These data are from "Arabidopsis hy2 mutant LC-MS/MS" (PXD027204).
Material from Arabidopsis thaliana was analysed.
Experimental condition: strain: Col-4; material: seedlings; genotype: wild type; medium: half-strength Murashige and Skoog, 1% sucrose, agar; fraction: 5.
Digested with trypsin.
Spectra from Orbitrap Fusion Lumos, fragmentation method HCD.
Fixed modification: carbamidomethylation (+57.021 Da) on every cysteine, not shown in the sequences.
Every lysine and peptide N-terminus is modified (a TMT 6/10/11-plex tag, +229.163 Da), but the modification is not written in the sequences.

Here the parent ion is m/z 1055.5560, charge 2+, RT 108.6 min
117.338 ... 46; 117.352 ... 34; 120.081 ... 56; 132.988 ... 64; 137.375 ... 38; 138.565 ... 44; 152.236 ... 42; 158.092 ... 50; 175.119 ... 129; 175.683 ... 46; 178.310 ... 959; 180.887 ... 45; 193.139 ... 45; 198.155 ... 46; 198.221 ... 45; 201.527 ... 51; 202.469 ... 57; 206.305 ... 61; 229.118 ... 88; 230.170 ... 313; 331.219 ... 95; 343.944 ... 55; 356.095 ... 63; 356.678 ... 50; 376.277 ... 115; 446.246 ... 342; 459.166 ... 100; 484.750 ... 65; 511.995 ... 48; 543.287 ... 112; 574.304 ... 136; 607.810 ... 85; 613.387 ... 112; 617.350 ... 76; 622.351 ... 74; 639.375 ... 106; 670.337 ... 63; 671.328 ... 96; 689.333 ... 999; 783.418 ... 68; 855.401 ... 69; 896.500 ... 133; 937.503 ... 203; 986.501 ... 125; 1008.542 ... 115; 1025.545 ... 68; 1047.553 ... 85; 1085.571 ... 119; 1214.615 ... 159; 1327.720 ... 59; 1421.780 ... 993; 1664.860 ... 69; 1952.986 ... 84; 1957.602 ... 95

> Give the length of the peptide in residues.
Its length is 16 residues.

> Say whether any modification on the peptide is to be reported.
None to report.

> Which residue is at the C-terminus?
R, arginine.

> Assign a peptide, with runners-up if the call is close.
TDQDPSLVELLFQYGR
How sure: secure, 99%

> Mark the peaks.
120.081 = imm. F | 158.092 = y1-NH3 | 175.119 = y1 | 229.118 = internal-VE | 230.170 = whole tag | 331.219 = b1 | 446.246 = b2 | 574.304 = b3 | 639.375 = internal-PSLVEL | 670.337 = y5 | 689.333 = b4 | 783.418 = y6 | 855.401 = b6-H2O | 896.500 = y7 | 986.501 = b7 | 1025.545 = y8 | 1085.571 = b8 | 1214.615 = b9 | 1421.780 = y12 | 1664.860 = y14

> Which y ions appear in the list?
y1, y5, y6, y7, y8, y12 and y14.